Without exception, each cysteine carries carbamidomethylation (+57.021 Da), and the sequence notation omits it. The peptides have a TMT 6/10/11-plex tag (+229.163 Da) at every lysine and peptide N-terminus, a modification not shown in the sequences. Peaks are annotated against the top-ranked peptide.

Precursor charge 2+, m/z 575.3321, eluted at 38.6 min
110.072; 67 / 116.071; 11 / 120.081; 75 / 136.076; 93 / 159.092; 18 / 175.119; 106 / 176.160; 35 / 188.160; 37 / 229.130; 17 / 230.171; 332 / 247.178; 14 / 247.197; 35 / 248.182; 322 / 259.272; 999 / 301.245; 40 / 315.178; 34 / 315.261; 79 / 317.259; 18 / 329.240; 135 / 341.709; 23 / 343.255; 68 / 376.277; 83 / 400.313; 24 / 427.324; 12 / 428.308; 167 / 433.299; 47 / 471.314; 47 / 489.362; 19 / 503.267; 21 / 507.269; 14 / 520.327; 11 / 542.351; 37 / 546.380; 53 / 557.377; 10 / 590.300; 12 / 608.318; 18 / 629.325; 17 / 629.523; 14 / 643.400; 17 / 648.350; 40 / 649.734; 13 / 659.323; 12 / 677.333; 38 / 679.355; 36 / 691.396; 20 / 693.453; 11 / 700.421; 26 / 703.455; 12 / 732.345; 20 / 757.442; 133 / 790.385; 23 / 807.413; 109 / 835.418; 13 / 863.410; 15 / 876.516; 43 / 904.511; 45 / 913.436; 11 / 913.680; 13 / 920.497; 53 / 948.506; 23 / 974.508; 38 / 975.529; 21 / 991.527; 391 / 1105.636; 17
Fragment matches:
175.12  y1
507.27  y5
608.32  y6
679.36  y7
807.41  y8
343.26  b1
471.31  b2
542.35  b3
643.40  b4
700.42  b5
757.44  b6
904.51  b7
229.13  y2-NH3
590.30  y6-H2O
790.39  y8-NH3
315.26  a1
876.52  a7
120.08  F immonium
230.17  intact tag
Sequence: IQATGGFAR
Estimated confidence: secure
Modifications: only the fixed ones
Calculated monoisotopic mass: 1148.6505 Da
Mass error: -0.7 ppm
Share of listed intensity explained: 28%
Cleavages seen: 8 of 8
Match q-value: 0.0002
Taxon: Bacillus subtilis
Neutral mass: 1148.650 Da

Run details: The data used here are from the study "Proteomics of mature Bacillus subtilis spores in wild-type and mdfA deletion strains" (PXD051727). Sampled organism(s): Bacillus subtilis PY79. Recorded for this sample: strain: PY79; material: mature spores; extract: high pH reversed-phase peptide fraction; fraction: 7. The sample was digested using trypsin. Acquired on Orbitrap Fusion.